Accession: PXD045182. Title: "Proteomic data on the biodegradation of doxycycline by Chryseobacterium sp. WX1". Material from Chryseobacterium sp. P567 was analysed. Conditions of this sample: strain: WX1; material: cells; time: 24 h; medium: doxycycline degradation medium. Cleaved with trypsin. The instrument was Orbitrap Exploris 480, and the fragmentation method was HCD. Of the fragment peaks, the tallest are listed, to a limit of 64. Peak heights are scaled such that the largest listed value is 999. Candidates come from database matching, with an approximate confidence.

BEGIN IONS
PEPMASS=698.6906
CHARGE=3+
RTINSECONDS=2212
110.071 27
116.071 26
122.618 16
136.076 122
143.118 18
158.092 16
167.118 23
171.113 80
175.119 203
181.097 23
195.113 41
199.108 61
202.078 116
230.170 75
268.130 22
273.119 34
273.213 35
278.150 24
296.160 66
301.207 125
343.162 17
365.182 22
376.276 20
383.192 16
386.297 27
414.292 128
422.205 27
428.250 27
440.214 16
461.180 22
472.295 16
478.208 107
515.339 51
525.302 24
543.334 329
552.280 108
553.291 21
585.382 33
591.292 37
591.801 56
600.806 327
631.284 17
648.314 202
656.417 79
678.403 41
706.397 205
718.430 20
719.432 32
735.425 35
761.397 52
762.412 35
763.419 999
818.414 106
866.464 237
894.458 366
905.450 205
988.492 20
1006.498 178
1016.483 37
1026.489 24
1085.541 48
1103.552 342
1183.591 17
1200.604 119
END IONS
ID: [TMT6plex]-ALEYGMPPTSGLGIGMDR (confident)
Modifications: a TMT 6/10/11-plex tag on the N-terminus | Theoretical neutral mass: 2093.0488 Da | Error: +0.5 ppm | Intensity explained: 89% | Cleavages seen: 15 of 17 | Precursor neutral mass: 2093.050 Da | Order not shown by the fragments: G15-D17
Fragment matches:
| m/z | ion |
|---|---|
| 175.119 | y(1) |
| 478.208 | y(4) |
| 591.292 | y(5) |
| 648.314 | y(6) |
| 761.397 | y(7) |
| 818.414 | y(8) |
| 905.450 | y(9) |
| 1006.498 | y(10) |
| 1103.552 | y(11) |
| 552.280 | y(11)(2+) |
| 1200.604 | y(12) |
| 600.806 | y(12)(2+) |
| 301.207 | b(1) |
| 414.292 | b(2) |
| 543.334 | b(3) |
| 706.397 | b(4) |
| 763.419 | b(5) |
| 894.458 | b(6) |
| 158.092 | y(1)-NH3 |
| 273.119 | y(2)-NH3 |
| 461.180 | y(4)-NH3 |
| 631.284 | y(6)-NH3 |
| 988.492 | y(10)-H2O |
| 1085.541 | y(11)-H2O |
| 591.801 | y(12)-H2O(2+) |
| 273.213 | a(1) |
| 386.297 | a(2) |
| 515.339 | a(3) |
| 678.403 | a(4) |
| 735.425 | a(5) |
| 866.464 | a(6) |
| 143.118 | GL-CO internal |
| 167.118 | PP-CO internal |
| 171.113 | GL internal |
| 181.097 | PT-H2O internal |
| 195.113 | PP internal |
| 199.108 | PT internal |
| 278.150 | PPT-H2O internal |
| 296.160 | PPT internal |
| 343.162 | PTSG internal |
| 383.192 | PPTS internal |
| 440.214 | PPTSG internal |
| 136.076 | immonium Y |
| 230.170 | tag ion |